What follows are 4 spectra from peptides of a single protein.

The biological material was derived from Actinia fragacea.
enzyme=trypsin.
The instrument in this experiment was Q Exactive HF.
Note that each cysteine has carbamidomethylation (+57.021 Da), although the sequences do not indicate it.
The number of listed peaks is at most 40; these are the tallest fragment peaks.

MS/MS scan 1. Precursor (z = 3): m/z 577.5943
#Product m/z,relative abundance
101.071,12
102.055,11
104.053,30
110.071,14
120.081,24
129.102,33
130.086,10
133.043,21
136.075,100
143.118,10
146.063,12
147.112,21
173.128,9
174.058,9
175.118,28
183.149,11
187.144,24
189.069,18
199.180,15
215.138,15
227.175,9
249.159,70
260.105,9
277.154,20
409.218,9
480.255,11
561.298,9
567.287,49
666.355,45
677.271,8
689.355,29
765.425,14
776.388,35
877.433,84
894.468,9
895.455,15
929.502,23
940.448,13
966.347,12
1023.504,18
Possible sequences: {"CKDCLCEVVSAYAR": 0.99}
Peak labels: 136.075 Imm-Y | 877.433 y8-NH3 | 567.287 y5 | 666.355 y6 | 175.118 y1 | 133.043 a1 | 765.425 y7 | 966.347 b7 | 480.255 y4 | 102.055 Imm-E | 894.468 y8 | 409.218 y3 | 677.271 b5

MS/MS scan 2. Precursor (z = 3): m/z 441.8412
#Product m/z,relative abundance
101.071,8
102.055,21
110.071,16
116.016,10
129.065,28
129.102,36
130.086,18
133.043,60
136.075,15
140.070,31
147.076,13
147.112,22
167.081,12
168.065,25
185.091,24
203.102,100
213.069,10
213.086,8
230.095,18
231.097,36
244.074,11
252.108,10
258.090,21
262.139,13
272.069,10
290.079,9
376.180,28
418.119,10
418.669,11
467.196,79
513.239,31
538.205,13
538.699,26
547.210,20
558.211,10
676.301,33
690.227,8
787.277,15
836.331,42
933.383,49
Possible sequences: {"TECPCYHNDK": 0.99}
Peak labels: 203.102 a2 | 467.196 y7++ | 133.043 Imm-C(cam) | 933.383 y7 | 836.331 y6 | 129.102 y1-H2O | 231.097 b2 | 676.301 y5 | 513.239 y4 | 376.180 y3 | 538.699 y8-NH3++ | 147.112 y1 | 102.055 Imm-E | 258.090 CP internal | 547.210 y8++ | 130.086 y1-NH3 | 230.095 CP-CO internal | 110.071 Imm-H | 787.277 PCYHND internal | 136.075 Imm-Y | 262.139 y2 | 538.205 y8-H2O++ | 418.669 y6++ | 272.069 EC-H2O internal | 252.108 HN internal | 558.211 PCYH internal | 418.119 CPC internal | 290.079 EC internal | 213.086 b2-H2O

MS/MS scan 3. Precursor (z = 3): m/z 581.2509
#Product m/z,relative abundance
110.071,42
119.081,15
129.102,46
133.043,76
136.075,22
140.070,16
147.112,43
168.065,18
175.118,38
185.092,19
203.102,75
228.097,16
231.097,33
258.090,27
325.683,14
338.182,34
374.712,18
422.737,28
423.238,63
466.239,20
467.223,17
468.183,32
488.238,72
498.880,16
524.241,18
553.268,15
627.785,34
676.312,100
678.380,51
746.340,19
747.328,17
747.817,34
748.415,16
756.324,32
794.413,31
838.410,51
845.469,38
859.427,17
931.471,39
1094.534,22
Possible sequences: {"TECPCYHNDKVYR": 0.99}
Peak labels: 676.312 y10++ | 133.043 Imm-C(cam) | 203.102 a2 | 110.071 Imm-H | 931.471 y7 | 175.118 y1 | 627.785 y9++ | 338.182 y2 | 747.817 y11-NH3++ | 231.097 b2 | 756.324 y11++ | 794.413 y6 | 258.090 CP internal | 136.075 Imm-Y | 1094.534 y8 | 466.239 y7++ | 747.328 y11-H2O++

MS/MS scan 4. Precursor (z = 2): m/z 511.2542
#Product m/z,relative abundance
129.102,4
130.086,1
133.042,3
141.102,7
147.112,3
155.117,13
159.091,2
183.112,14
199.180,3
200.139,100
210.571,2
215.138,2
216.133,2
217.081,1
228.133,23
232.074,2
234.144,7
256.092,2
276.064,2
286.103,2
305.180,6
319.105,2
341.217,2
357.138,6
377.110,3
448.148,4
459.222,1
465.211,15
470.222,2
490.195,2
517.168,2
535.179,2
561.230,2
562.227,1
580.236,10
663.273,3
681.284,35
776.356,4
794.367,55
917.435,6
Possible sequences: {"NIITDCASK": 0.99}
Peak labels: 200.139 a2 | 794.367 y7 | 681.284 y6 | 228.133 b2 | 465.211 y4 | 580.236 y5 | 234.144 y2 | 305.180 y3 | 448.148 TDCA internal | 776.356 y7-H2O | 129.102 y1-H2O | 377.110 TDC internal | 147.112 y1 | 663.273 y6-H2O | 133.042 Imm-C(cam) | 341.217 b3 | 215.138 IT internal | 319.105 CAS internal | 276.064 DC internal | 216.133 y2-H2O | 490.195 ITDC internal | 232.074 CA internal | 562.227 y5-H2O | 130.086 y1-NH3 | 217.081 TD internal

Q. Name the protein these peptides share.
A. Mucin-5AC-like (LOC116293413, A0A6P8HLS4, Actinia tenebrosa).